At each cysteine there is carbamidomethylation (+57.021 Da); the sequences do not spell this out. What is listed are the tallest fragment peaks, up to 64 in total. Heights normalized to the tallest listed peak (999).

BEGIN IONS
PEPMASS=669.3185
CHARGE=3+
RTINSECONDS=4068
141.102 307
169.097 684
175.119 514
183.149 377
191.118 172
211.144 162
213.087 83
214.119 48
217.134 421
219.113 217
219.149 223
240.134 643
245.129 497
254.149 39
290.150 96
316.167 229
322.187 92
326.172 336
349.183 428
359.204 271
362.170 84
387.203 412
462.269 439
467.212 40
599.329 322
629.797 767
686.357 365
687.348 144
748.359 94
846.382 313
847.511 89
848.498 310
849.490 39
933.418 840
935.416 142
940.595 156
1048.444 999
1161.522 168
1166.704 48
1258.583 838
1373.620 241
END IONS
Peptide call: FPAAFVDPLDSCSHLSSR
Assignment confidence: high
Modifications: only the fixed ones
Elemental formula: C88H132N24O28S
Error: -1.3 ppm
Bond coverage: 14 of 17
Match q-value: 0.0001
Precursor neutral mass: 2004.934 Da
Order not shown by the fragments: F1-P2, F5-V6
Fragment assignments: y9 = 1048.444, y8 = 933.418, y11 = 1258.583, y11++ = 629.797, int. PA = 169.097, int. PAA = 240.134, y1 = 175.119, b2 = 245.129, y4 = 462.269, y3 = 349.183, a2 = 217.134, b4 = 387.203, int. PL-CO = 183.149, y6 = 686.357, int. DPL = 326.172, y5 = 599.329, y7 = 846.382, int. PA-CO = 141.102, a4 = 359.204, y12 = 1373.620, b3 = 316.167, int. AF = 219.113, int. AF-CO = 191.118, y10 = 1161.522, int. PL = 211.144, int. AAF = 290.150, b7 = 748.359, int. FVD = 362.170, int. DP = 213.087, y8++ = 467.212

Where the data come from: Sample from Arabidopsis thaliana. The study sought candidate interactors of post-Golgi Rab GTPases in Arabidopsis roots. GFP-tagged RAB-A5c, RAB-A2a and RAB-G3f were pulled down with anti-GFP beads from crosslinked microsomes, with untagged wild-type Col-0 plants as control, about three replicates per line. Interactor lists were ranked by comparing the proteomes. Sample conditions: strain: Col-0; material: roots; treatment: naphthyl acetic acid; dose: 5 µM; time: 3 days after treatment (17 days growth); medium: 0.3x Murashige and Skoog, 1% sucrose, liquid; extract: anti-GFP co-immunoprecipitation of crosslinked microsomes. Protease for the digest: trypsin. The experiment used Q Exactive as its mass spectrometer.